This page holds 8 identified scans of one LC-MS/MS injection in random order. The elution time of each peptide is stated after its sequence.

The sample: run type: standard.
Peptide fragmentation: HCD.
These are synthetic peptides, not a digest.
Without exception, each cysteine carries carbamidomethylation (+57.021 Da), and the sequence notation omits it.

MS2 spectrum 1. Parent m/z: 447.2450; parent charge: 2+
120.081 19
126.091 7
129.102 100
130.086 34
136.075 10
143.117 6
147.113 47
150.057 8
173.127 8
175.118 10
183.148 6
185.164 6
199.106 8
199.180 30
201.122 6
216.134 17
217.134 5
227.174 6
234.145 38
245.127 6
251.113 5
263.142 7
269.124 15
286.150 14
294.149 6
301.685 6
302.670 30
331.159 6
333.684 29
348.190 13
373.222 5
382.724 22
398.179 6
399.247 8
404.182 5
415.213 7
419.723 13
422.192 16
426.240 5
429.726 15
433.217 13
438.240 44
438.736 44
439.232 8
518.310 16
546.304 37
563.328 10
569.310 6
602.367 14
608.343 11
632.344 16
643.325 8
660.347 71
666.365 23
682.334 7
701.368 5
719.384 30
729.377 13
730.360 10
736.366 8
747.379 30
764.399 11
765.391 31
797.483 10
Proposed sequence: ERFLNSK
Match probability: 0.99
Labelled peaks: 120.081 = Imm-F, 129.102 = y1-H2O+, 130.086 = y1-NH3+, 147.113 = y1+, 216.134 = y2-H2O+, 234.145 = y2+, 269.124 = b2-NH3+, 286.150 = b2+, 331.159 = y3-NH3+, 348.190 = y3+, 382.724 = y6++, 415.213 = b3-H2O+, 433.217 = b3+, 438.240 = parent-H2O++, 438.736 = parent-NH3++, 518.310 = a4+, 546.304 = b4+, 608.343 = y5+, 643.325 = b5-NH3+, 660.347 = b5+, 719.384 = a6+, 747.379 = b6+
Recorded at 30.9 min

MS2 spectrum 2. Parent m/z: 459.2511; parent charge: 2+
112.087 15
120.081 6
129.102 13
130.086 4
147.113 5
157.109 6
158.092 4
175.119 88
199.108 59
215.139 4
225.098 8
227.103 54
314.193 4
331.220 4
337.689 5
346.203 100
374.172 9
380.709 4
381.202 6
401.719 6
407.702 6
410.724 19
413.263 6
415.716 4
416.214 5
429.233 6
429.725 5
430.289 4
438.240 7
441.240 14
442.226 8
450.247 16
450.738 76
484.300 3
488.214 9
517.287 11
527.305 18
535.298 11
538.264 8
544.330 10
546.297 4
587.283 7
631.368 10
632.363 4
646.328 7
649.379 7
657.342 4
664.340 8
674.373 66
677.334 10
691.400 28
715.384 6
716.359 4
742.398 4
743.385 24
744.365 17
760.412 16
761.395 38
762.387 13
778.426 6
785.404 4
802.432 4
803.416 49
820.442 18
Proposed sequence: PEFNVRR
Match probability: 0.99
Labelled peaks: 112.087 = Imm-R-NH3, 120.081 = Imm-F, 157.109 = y1-H2O+, 158.092 = y1-NH3+, 175.119 = y1+, 199.108 = a2+, 227.103 = b2+, 314.193 = y2-NH3+, 331.220 = y2+, 337.689 = y5-NH3++, 346.203 = y5++, 374.172 = b3+, 401.719 = y6-H2O++, 410.724 = y6++, 413.263 = y3-NH3+, 430.289 = y3+, 450.247 = parent-H2O++, 450.738 = parent-NH3++, 488.214 = b4+, 517.287 = FNVR internal, 527.305 = y4-NH3+, 544.330 = y4+, 587.283 = b5+, 674.373 = y5-NH3+, 691.400 = y5+, 715.384 = a6+, 743.385 = b6+, 802.432 = y6-H2O+, 803.416 = y6-NH3+, 820.442 = y6+
Recorded at 19.2 min

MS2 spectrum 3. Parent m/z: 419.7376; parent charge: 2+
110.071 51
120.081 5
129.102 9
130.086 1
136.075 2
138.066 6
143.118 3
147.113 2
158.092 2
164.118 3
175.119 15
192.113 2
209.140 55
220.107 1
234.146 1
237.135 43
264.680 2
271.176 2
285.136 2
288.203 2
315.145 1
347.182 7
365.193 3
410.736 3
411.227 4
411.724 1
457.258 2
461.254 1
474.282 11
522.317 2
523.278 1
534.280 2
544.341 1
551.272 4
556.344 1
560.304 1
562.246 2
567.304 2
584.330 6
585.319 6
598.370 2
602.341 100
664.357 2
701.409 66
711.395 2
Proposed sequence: HVQWLR
Match probability: 0.99
Labelled peaks: 110.071 = Imm-H, 158.092 = y1-NH3+, 175.119 = y1+, 209.140 = a2+, 237.135 = b2+, 271.176 = y2-NH3+, 288.203 = y2+, 315.145 = QW internal, 347.182 = b3-H2O+, 365.193 = b3+, 410.736 = parent-H2O++, 411.227 = parent-NH3++, 457.258 = y3-NH3+, 474.282 = y3+, 523.278 = a4+, 551.272 = b4+, 584.330 = y4-H2O+, 585.319 = y4-NH3+, 602.341 = y4+, 664.357 = b5+, 701.409 = y5+
Recorded at 25.7 min

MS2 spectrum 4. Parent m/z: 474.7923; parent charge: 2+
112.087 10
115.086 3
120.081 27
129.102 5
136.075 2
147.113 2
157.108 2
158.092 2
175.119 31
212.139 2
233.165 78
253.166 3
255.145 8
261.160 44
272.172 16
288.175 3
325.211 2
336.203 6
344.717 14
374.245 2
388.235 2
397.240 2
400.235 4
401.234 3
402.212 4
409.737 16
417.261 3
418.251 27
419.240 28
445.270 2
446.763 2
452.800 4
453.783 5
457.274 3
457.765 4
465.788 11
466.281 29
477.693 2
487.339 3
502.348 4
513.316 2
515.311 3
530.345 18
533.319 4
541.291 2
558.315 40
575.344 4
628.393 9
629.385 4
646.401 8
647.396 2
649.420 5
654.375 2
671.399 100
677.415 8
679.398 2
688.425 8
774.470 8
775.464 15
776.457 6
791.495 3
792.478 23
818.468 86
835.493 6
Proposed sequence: IFIRFPR
Match probability: 0.99
Labelled peaks: 112.087 = Imm-R-NH3, 120.081 = Imm-F, 157.108 = y1-H2O+, 158.092 = y1-NH3+, 175.119 = y1+, 233.165 = a2+, 255.145 = y2-NH3+, 261.160 = b2+, 272.172 = y2+, 288.175 = y4++, 336.203 = y5-NH3++, 344.717 = y5++, 374.245 = b3+, 402.212 = y3-NH3+, 409.737 = y6-NH3++, 417.261 = FIR internal, 418.251 = y6++, 419.240 = y3+, 465.788 = parent-H2O++, 466.281 = parent-NH3++, 502.348 = a4+, 513.316 = b4-NH3+, 530.345 = b4+, 558.315 = y4-NH3+, 575.344 = y4+, 649.420 = a5+, 671.399 = y5-NH3+, 677.415 = b5+, 688.425 = y5+, 774.470 = b6+, 818.468 = y6-NH3+, 835.493 = y6+
Recorded at 37.7 min

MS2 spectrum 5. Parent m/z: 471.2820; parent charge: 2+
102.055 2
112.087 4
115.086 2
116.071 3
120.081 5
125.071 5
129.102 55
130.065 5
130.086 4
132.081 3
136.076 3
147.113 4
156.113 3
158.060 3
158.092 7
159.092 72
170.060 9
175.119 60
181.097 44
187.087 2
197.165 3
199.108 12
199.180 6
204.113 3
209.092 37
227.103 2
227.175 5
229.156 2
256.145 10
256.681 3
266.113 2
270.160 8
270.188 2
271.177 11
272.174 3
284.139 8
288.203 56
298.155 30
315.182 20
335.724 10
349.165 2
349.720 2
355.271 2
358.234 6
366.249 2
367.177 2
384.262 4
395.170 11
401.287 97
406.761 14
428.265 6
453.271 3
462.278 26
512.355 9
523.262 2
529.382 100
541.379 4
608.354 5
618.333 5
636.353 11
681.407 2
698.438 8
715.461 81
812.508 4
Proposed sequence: EPWKILR
Match probability: 0.99
Labelled peaks: 102.055 = a1+, 112.087 = Imm-R-NH3, 158.092 = y1-NH3+, 159.092 = Imm-W, 175.119 = y1+, 199.108 = a2+, 199.180 = IL-CO internal, 209.092 = b2-H2O+, 227.103 = b2+, 227.175 = IL internal, 256.145 = PW-CO internal, 256.681 = y4-NH3++, 271.177 = y2-NH3+, 284.139 = PW internal, 288.203 = y2+, 315.182 = WK internal, 349.720 = y5-NH3++, 355.271 = KIL internal, 358.234 = y5++, 384.262 = y3-NH3+, 395.170 = b3-H2O+, 401.287 = y3+, 406.761 = y6++, 428.265 = WKI internal, 462.278 = parent-H2O++, 512.355 = y4-NH3+, 523.262 = b4-H2O+, 529.382 = y4+, 636.353 = b5-H2O+, 698.438 = y5-NH3+, 715.461 = y5+, 812.508 = y6+
Recorded at 33.5 min

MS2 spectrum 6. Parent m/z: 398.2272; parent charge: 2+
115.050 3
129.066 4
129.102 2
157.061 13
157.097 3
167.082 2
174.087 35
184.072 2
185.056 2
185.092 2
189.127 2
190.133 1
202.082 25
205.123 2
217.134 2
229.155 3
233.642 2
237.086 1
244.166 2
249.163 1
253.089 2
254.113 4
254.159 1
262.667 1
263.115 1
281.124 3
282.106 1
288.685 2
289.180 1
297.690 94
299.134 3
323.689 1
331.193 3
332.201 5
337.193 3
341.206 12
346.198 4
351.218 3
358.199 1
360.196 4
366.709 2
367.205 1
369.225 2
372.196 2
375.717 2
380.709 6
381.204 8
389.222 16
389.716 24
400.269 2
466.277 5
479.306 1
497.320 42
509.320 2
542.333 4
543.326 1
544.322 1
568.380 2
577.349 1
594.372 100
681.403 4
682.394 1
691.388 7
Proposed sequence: NSPPRPK
Match probability: 0.95
Labelled peaks: 129.102 = y1-H2O+, 157.097 = SP-CO internal, 167.082 = SP-H2O internal, 174.087 = a2+, 184.072 = b2-H2O+, 185.056 = b2-NH3+, 185.092 = SP internal, 202.082 = b2+, 244.166 = y2+, 249.163 = y4++, 254.159 = PR internal, 281.124 = b3-H2O+, 282.106 = b3-NH3+, 297.690 = y5++, 299.134 = b3+, 332.201 = y6-H2O++, 341.206 = y6++, 389.222 = parent-H2O++, 389.716 = parent-NH3++, 400.269 = y3+, 479.306 = y4-H2O+, 497.320 = y4+, 577.349 = y5-NH3+, 594.372 = y5+, 681.403 = y6+
Recorded at 43.7 min

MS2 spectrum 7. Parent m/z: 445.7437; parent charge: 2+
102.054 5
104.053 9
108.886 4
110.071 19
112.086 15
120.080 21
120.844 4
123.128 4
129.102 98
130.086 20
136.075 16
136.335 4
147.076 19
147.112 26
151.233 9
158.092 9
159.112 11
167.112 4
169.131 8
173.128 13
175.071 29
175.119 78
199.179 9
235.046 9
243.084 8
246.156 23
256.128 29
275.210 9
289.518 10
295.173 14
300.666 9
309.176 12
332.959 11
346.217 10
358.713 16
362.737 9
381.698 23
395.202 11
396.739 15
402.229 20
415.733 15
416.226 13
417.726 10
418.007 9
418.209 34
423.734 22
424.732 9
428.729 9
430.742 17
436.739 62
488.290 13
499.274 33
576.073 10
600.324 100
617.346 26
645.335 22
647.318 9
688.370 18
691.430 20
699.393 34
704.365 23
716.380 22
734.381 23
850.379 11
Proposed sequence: SSVTNRAR
Match probability: 0.98
Labelled peaks: 112.086 = Imm-R-NH3, 147.076 = a2+, 158.092 = y1-NH3+, 175.071 = b2+, 175.119 = y1+, 246.156 = y2+, 256.128 = b3-H2O+, 300.666 = y5-NH3++, 309.176 = y5++, 358.713 = y6++, 402.229 = y7++, 436.739 = parent-H2O++, 499.274 = y4-NH3+, 600.324 = y5-NH3+, 617.346 = y5+, 645.335 = b6+, 688.370 = a7+, 699.393 = y6-NH3+, 716.380 = b7+
Recorded at 16.7 min

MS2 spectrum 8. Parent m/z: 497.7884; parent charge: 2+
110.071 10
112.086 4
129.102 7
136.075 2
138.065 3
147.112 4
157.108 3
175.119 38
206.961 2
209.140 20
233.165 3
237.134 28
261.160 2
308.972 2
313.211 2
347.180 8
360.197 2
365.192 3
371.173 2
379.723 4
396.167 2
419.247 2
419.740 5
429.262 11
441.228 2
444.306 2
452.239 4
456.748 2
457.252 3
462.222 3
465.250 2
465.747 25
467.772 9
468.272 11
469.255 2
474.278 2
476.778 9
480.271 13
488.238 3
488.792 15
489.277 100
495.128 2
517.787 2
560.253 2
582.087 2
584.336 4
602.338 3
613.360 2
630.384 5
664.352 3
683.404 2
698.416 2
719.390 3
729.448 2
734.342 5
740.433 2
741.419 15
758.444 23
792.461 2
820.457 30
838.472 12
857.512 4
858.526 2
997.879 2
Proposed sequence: HVQWLRR
Match probability: 0.99
Labelled peaks: 110.071 = Imm-H, 112.086 = Imm-R-NH3, 157.108 = y1-H2O+, 175.119 = y1+, 209.140 = a2+, 237.134 = b2+, 313.211 = y2-H2O+, 347.180 = b3-H2O+, 365.192 = b3+, 379.723 = y5++, 429.262 = y6++, 444.306 = y3+, 488.792 = parent-H2O++, 489.277 = parent-NH3++, 613.360 = y4-NH3+, 630.384 = y4+, 664.352 = b5+, 741.419 = y5-NH3+, 758.444 = y5+, 792.461 = a6+, 820.457 = b6+, 857.512 = y6+
Recorded at 19.8 min